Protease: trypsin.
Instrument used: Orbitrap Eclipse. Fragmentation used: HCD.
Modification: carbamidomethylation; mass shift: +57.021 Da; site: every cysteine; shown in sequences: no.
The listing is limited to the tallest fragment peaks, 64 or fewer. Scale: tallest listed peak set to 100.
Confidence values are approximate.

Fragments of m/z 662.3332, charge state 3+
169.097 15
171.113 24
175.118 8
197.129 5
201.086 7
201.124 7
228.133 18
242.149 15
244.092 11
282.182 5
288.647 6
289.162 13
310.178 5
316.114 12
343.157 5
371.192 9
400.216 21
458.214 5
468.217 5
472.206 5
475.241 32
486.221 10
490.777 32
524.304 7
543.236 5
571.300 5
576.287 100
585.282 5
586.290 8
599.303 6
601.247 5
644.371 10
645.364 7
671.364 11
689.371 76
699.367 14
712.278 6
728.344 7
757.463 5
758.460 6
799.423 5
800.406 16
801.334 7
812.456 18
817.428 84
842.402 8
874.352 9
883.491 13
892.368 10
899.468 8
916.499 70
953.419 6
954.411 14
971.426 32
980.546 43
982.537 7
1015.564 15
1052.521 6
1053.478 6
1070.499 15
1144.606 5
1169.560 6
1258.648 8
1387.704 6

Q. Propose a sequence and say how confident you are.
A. IGDQEFDSLPALLEFYK (confidence 0.99)

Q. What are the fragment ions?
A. {"310.18": "y2", "586.29": "y4", "699.37": "y5", "812.46": "y6", "883.49": "y7", "980.55": "y8", "490.78": "y8^2+", "171.11": "b2", "543.24": "b5", "892.37": "b8", "874.35": "b8-H2O"}

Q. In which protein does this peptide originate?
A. Adapter molecule crk (I79_014183, G3HTF8), residues 112 to 128 (not unique: other genes encoding it, 2).

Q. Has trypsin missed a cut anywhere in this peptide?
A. It has none.

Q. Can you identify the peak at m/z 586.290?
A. The annotation at m/z 586.290 is y4, which stands for the last 4 residues (EFYK), charge 1+.

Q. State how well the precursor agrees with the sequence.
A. The error is -2.6 ppm, given a calculated m/z of 662.3349.